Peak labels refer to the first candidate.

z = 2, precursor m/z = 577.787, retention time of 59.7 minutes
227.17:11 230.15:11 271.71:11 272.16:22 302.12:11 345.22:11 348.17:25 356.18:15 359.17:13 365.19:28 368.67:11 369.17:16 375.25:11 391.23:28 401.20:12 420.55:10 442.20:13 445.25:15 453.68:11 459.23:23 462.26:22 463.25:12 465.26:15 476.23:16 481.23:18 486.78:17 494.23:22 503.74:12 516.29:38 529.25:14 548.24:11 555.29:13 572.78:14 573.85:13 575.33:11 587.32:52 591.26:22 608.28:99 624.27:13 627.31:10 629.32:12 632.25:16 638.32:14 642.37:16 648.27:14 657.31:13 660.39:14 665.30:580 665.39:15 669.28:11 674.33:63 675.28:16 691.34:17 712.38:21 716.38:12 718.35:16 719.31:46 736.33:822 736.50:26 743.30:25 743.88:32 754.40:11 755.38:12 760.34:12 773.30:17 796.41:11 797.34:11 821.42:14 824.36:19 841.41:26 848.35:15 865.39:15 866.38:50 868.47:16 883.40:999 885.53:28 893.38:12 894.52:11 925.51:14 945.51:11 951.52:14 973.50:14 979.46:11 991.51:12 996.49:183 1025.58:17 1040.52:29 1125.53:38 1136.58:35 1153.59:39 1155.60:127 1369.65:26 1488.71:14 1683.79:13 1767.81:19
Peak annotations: y2 +W[Trp->Kynurenin]R = 365.19, y3 +E = 494.23, y4 +N = 608.28, y5 +G = 665.30, y6 +A = 736.33, y6++ = 368.67, y7 +F = 883.40, y7++ = 442.20, y8 +L = 996.49, b3 +SAL = 272.16, y2-NH3 = 348.17, y4-NH3 = 591.26, y5-NH3 = 648.27, y6-NH3 = 719.31, y7-H2O = 865.39, y7-NH3 = 866.38, y8-NH3 = 979.46
Top hit: SALFAGNEW[Trp->Kynurenin]R
Match probability: 90%
Bond coverage: 7 of 9 | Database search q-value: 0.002 | Taxon: Homo sapiens | Precursor neutral mass: 1153.559 Da

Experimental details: Organism(s): Homo sapiens. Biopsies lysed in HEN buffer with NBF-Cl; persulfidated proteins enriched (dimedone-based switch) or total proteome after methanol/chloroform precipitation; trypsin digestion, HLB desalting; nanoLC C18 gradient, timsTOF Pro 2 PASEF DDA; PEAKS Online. Experimental condition: material: esophageal biopsy. The digesting enzyme was trypsin. The instrument used was timsTOF Pro 2.